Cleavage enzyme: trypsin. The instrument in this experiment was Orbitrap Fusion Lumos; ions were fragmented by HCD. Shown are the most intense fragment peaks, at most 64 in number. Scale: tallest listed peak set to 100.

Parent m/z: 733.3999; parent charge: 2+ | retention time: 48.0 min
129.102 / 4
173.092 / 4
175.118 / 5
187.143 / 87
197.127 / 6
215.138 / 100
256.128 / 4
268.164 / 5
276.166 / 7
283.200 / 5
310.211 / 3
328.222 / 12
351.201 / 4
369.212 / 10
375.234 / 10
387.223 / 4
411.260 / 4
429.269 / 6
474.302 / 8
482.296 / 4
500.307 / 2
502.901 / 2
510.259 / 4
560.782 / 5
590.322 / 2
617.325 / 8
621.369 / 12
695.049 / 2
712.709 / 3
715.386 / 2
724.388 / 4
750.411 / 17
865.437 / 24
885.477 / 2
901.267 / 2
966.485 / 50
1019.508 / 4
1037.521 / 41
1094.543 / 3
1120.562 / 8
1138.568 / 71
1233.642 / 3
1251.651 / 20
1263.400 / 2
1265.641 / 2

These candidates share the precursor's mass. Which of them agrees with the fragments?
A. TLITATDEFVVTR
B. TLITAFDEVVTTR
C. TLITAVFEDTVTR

Selected: A, TLITATDEFVVTR. Looking at matched b and y ions, we get 15 for A, 10 for B and 11 for C.

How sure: 99%
Ions assigned:
  173.092 int(TA)
  175.118 y_1
  187.143 a_2
  197.127 b_2-18
  215.138 b_2
  276.166 y_2
  310.211 b_3-18
  328.222 b_3
  375.234 y_3
  387.223 int(ITAT)
  411.260 b_4-18
  429.269 b_4
  474.302 y_4
  482.296 b_5-18
  500.307 b_5
  510.259 y_9-18^2
  560.782 y_10-18^2
  617.325 y_11-18^2
  621.369 y_5
  724.388 p-18^2
  750.411 y_6
  865.437 y_7
  966.485 y_8
  1019.508 y_9-18
  1037.521 y_9
  1120.562 y_10-18
  1138.568 y_10
  1233.642 y_11-18
  1251.651 y_11